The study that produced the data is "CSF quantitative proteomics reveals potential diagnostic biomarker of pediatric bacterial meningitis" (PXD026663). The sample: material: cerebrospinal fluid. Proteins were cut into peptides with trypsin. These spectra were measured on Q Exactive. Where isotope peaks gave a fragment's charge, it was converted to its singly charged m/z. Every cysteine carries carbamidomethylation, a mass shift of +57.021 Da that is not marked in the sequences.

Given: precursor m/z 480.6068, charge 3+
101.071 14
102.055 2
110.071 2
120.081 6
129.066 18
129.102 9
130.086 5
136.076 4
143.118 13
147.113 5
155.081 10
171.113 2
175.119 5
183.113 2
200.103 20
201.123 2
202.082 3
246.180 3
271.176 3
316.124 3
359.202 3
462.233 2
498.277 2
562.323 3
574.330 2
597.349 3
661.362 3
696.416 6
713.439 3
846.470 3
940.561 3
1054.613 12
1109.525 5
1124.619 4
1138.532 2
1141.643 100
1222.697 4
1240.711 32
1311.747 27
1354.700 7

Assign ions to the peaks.
175.119 -> y1+ +R; 359.202 -> y3+ +PS; 713.439 -> y6+ +VVR; 940.561 -> y8+ +NI; 1054.613 -> y9+ +N; 1141.643 -> y10+ +S; 1240.711 -> y11+ +V; 1311.747 -> y12+ +A; 129.066 -> b2+ +GA; 200.103 -> b3+ +A; 498.277 -> y4-NH3+; 597.349 -> y5-NH3+; 696.416 -> y6-NH3+; 1124.619 -> y10-NH3+; 562.323 -> y10-H2O++; 1222.697 -> y11-H2O+; 101.071 -> a2+; 143.118 -> AV-CO internal; 171.113 -> AV internal; 202.082 -> SN internal; 316.124 -> SNN internal

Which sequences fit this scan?
GAAVSNNIVVRPSR 0.99

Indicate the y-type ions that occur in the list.
y1, y3, y6, y8, y9, y10, y11 and y12.